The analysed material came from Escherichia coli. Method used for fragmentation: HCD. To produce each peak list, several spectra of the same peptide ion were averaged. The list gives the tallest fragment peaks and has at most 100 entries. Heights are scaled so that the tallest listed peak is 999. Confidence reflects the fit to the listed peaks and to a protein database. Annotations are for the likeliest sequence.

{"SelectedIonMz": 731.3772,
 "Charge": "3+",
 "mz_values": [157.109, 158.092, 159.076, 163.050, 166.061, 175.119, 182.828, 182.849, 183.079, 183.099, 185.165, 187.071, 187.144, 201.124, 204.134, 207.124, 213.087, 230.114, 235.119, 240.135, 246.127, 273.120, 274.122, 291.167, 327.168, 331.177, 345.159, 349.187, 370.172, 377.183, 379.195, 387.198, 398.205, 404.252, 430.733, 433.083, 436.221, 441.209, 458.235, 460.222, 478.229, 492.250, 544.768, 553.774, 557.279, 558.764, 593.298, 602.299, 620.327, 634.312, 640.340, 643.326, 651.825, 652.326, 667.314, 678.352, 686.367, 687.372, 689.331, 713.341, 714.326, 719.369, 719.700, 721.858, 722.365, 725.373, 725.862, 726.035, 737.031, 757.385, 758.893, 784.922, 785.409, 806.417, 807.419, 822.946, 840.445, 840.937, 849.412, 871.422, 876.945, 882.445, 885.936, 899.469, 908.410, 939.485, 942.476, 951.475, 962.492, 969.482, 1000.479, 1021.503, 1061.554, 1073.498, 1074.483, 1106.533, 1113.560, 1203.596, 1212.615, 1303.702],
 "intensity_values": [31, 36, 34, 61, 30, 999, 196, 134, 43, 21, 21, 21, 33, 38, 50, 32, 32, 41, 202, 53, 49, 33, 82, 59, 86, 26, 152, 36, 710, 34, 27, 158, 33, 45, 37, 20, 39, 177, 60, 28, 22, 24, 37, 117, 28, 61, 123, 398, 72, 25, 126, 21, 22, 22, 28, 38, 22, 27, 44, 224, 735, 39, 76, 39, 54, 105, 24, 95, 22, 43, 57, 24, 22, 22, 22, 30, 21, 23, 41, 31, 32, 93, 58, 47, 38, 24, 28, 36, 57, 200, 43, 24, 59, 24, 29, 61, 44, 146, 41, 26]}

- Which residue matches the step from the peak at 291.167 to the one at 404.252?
  Between the peaks lies a gap of 113.085, matching leucine or isoleucine (L/I), for which the residue mass is 113.084.

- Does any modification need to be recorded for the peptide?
  Yes, this peptide carries a sodium ion in place of a proton on D7.

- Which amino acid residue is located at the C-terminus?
  Lysine (K).

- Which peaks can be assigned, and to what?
  b6 602.299, precursor-H2O^3 725.373, y6 620.327, y3 291.167, b10-H2O 1061.554, b16-H2O^2 885.936, b9-H2O 962.492, y2 204.134, y4 404.252, y10 1113.560, y9 1000.479, y7 757.385, b8-H2O 849.412, y11 1212.615, y8^2 436.221, b17^2 951.475, b2 159.076, y8 871.422, y10^2 557.279, b17-H2O^2 942.476, y7^2 379.195, b12-H2O 1303.702

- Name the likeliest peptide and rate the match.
  TGTLTQDKIVLENHTDISGK + a sodium ion in place of a proton (+21.982 Da) (site open) 99%

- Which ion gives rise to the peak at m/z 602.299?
  That peak, m/z 602.299, is b6: the first 6 residues (TGTLTQ), charge 1+.

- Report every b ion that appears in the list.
  b2, b6 and b17.

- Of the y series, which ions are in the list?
  y2, y3, y4, y6, y7, y8, y9, y10 and y11.